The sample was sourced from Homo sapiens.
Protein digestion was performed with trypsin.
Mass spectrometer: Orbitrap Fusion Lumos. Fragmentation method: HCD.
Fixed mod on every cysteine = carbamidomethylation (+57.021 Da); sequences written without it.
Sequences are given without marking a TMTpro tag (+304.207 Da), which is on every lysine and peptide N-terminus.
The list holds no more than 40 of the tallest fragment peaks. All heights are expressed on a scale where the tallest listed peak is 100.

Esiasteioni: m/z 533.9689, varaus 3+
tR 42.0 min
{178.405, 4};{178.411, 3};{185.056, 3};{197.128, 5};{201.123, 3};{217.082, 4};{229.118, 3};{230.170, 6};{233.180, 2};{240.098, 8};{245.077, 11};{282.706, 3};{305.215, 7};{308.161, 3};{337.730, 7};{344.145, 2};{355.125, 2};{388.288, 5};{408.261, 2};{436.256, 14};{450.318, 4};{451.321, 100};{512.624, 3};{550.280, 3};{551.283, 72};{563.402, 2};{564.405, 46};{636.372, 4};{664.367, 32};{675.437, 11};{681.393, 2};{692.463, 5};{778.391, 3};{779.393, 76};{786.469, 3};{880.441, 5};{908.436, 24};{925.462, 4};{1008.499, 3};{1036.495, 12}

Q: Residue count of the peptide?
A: It has 8 residues.

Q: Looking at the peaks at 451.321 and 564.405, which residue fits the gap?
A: Here the gap is 113.084, a match for leucine or isoleucine (L/I) with its residue mass of 113.084.

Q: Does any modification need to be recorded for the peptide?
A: No.

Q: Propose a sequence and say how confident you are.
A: MDLDEQLK 0.99

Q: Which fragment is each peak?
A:
internal-DL-CO	201.123
internal-DE-CO	217.082
internal-DL	229.118
internal-DE	245.077
y2++	282.706
intact tag	305.215
internal-DLD	344.145
a1+	408.261
b1+	436.256
y1+	451.321
b2+	551.283
y2+	564.405
a3+	636.372
b3+	664.367
y3-NH3+	675.437
y3+	692.463
b4+	779.393
a5+	880.441
b5+	908.436
a6+	1008.499
b6+	1036.495

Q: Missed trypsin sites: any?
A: Missed cleavages: none.

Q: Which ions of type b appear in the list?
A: b1, b2, b3, b4, b5 and b6.

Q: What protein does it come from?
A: Transcription elongation factor SPT5 (SUPT5H, O00267), residues 1067 to 1074.